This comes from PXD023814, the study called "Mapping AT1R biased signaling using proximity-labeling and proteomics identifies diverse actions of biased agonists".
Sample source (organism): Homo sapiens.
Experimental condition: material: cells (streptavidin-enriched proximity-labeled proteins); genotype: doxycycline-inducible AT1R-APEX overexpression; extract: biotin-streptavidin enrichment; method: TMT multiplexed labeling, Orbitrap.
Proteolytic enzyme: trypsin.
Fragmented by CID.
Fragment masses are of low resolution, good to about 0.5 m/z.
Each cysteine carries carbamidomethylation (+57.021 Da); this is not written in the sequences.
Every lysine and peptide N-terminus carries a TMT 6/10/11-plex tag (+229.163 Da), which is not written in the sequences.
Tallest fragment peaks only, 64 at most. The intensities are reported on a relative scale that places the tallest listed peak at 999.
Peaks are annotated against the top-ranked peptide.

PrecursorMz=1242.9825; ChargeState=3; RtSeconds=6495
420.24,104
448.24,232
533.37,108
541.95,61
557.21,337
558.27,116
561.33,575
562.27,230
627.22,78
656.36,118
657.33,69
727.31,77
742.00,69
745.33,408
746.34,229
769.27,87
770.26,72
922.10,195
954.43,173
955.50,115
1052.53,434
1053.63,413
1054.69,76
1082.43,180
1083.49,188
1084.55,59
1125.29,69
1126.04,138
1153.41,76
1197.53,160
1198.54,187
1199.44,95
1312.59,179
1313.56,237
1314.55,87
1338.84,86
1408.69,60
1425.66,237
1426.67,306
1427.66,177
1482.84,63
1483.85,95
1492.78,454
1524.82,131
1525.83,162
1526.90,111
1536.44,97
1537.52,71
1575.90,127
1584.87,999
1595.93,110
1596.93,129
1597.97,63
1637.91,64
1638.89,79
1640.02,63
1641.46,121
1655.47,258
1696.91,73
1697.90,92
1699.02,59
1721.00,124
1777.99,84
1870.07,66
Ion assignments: {"557.21": "y4", "656.36": "y5", "769.27": "y6", "954.43": "y8", "1082.43": "y9", "541.95": "y9 2+", "1197.53": "y10", "1312.59": "y11", "1425.66": "y12", "1524.82": "y13", "1637.91": "y14", "448.24": "b2", "561.33": "b3", "745.33": "b5", "1052.53": "b8", "1482.84": "b12", "742.00": "b12 2+", "1595.93": "b13", "1696.91": "b14", "1536.44": "b26 2+", "1408.69": "y12-NH3", "727.31": "b5-H2O", "533.37": "a3", "420.24": "y3 or a2", "558.27": "y4 M+1", "562.27": "b3 M+1", "746.34": "b5 M+1", "955.50": "y8 M+1", "1596.93": "b13 M+1", "1638.89": "y14 M+1", "1697.90": "b14 M+1"}
Hits:
* AFLPSPPLPSDMLTYTELVLDDQGQLVHMNR, 0.90
Modified residues: only the fixed ones | Calculated mass: 3725.9000 Da | Backbone bonds with an ion: 17 of 30 | Measured neutral mass: 3725.926 Da | Termini: one end was not made by the enzyme | Order not fixed by the main ion series: A1-F2, P4-S5, P6-L8, P9-M12, Y15-E17, G24-Q25, H28-R31